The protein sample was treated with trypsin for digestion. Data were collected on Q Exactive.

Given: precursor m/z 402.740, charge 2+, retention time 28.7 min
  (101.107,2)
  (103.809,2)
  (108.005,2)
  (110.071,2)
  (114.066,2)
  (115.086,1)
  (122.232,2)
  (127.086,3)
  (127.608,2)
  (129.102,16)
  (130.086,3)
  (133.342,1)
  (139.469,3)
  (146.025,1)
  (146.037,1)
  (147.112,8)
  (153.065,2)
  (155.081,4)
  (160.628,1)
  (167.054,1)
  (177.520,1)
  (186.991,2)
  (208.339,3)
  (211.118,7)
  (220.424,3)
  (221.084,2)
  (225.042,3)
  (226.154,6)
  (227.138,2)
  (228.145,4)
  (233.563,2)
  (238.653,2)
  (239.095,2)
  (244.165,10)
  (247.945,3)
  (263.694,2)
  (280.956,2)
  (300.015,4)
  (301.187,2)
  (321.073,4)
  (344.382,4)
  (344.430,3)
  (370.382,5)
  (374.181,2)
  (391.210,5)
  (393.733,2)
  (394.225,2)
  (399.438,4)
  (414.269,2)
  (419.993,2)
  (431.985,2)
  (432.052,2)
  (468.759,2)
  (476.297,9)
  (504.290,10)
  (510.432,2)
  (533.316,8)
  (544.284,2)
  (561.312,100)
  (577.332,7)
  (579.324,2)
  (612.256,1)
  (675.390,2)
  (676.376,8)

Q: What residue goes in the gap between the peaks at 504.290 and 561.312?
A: The residue matching the gap of 57.022 is glycine (G), residue mass 57.021.

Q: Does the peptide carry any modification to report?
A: No modifications to list.

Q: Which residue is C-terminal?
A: K (lysine).

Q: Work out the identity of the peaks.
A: 147.112 is y1 +K | 244.165 is y2 +P | 301.187 is y3 +G | 414.269 is y4 +L | 577.332 is y5 +Y | 228.145 is b2 +AR | 391.210 is b3 +Y | 504.290 is b4 +L | 561.312 is b5 +G | 129.102 is y1-18 | 130.086 is y1-17 | 226.154 is y2-18 | 227.138 is y2-17 | 211.118 is b2-17 | 374.181 is b3-17 | 544.284 is b5-17 | 476.297 is a4 | 533.316 is a5 | 393.733 is precursor-18^2+ | 394.225 is precursor-17^2+ | 127.086 is internal GP-28 | 155.081 is internal GP | 101.107 is immonium K

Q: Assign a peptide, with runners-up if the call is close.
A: ARYLGPK (0.99)